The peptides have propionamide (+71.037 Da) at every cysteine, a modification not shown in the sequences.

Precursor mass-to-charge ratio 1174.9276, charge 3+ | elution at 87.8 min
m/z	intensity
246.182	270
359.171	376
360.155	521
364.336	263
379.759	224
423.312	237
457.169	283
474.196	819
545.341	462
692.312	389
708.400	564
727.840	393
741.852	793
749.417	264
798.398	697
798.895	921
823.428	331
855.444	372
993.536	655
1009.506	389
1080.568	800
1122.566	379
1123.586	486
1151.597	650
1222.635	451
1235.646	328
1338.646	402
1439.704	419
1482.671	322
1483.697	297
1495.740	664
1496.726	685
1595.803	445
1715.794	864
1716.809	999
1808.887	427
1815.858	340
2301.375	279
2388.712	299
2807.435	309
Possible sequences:
- DPFNPFELTNHAVLLVGYGTDAASGLDYWIVK	strong
Formula: C165H240N38O48
Monoisotopic mass: 3521.7507 Da
Precursor mass error: +2.9 ppm
Backbone bonds with an ion: 15 of 31
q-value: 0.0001
Neutral mass: 3521.761 Da
Residues whose order the peaks leave open: D1-F3, P5-A12, L15-V16, G17-Y18, G19-D21, G25-L26, W29-I30, V31-K32
Explained peaks:
246.182: y2
545.341: y4
708.400: y5
823.428: y6
993.536: y8
1080.568: y9
1151.597: y10
1222.635: y11
1495.740: y14
1715.794: y16
360.155: b3
474.196: b4
692.312: b12²⁺
741.852: b13²⁺
1595.803: b14
798.398: b14²⁺
457.169: b4-NH3
359.171: internal PFN
798.895: b14²⁺ 13C
1716.809: y16 13C

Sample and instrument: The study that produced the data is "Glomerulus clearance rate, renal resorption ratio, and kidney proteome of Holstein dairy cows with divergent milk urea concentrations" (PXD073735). Organism: Bos taurus. Sample conditions: strain: German Holstein; material: kidney cortex and medulla; medium: total mixed ration, 15% crude protein. Proteins were digested with trypsin. The measurements were made on Q Exactive HF.